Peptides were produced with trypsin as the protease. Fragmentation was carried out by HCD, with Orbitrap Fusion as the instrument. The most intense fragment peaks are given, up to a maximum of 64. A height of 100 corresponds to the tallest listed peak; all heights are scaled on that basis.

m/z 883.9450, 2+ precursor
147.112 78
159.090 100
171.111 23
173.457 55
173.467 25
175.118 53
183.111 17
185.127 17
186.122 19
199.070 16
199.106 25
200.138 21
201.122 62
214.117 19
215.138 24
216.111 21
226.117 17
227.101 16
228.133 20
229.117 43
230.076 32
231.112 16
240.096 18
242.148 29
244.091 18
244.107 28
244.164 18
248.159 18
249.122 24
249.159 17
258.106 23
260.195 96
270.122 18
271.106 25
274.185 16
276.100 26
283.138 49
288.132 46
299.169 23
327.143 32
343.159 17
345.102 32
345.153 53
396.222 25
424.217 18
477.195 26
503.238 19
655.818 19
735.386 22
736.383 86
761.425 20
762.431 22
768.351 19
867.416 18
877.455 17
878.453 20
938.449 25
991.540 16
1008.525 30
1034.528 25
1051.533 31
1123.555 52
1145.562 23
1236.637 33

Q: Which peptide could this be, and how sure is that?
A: WTGWLDSGKPTYDIK
Certainty: 0.99

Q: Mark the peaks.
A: {"immonium W": 159.090, "y2+": 260.195, "y6+": 736.383, "y1+": 147.112, "b3+": 345.153, "y10+": 1123.555, "b2+": 288.132, "y11+": 1236.637, "b3-H2O+": 327.143, "y9+": 1008.525, "int. PTYD": 477.195, "b2-H2O+": 270.122}